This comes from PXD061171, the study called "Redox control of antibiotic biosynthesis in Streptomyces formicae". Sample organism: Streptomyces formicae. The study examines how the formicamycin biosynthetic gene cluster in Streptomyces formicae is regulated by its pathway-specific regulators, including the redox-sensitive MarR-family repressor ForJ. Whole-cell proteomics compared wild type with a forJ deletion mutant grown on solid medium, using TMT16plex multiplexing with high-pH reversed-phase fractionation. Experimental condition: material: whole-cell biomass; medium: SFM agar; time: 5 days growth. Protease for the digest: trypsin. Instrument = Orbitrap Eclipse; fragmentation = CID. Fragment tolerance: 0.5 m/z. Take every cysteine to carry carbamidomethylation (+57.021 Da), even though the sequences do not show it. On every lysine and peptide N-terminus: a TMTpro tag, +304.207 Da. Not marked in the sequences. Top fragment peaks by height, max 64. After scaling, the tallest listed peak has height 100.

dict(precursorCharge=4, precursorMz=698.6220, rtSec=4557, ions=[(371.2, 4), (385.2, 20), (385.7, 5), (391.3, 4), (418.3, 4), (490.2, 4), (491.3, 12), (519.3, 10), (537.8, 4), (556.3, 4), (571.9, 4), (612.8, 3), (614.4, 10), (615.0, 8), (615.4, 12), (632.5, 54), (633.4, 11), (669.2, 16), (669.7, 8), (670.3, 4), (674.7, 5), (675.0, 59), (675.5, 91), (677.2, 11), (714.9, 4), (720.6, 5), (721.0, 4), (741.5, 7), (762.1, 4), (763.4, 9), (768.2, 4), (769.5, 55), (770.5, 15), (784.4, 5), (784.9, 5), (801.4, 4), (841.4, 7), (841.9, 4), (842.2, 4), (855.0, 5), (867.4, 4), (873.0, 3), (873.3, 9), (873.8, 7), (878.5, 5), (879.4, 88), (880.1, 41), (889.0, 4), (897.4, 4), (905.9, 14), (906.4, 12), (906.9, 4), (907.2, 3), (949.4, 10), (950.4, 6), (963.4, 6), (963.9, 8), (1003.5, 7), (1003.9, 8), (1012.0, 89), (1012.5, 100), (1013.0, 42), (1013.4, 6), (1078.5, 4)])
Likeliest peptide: LTLHPDENGKEWSWVSER (very high, 99%)
Chemical formula: C113[13C]14H193N29[15N]4O37 | Calculated mass: 2790.4586 Da | Intensity explained: 45% | Cleavages seen: 14 of 17 | Measured neutral mass: 2790.459 Da
Assignments: 391.3 -> y3; 490.2 -> y4; 763.4 -> y6; 949.4 -> y7; 1078.5 -> y8; 784.4 -> y10^2; 841.4 -> y11^2; 905.9 -> y12^2; 963.9 -> y13^2; 1012.5 -> y14^2; 675.0 -> y14^3; 418.3 -> b1; 519.3 -> b2; 632.5 -> b3; 769.5 -> b4; 385.2 -> b4^2; 612.8 -> b8^2; 615.0 -> b11^3; 677.2 -> b12^3; 873.3 -> b17^3; 614.4 -> b3-H2O; 491.3 -> a2 or b6^2; 633.4 -> b3 iso1; 770.5 -> b4 iso1; 950.4 -> y7 iso1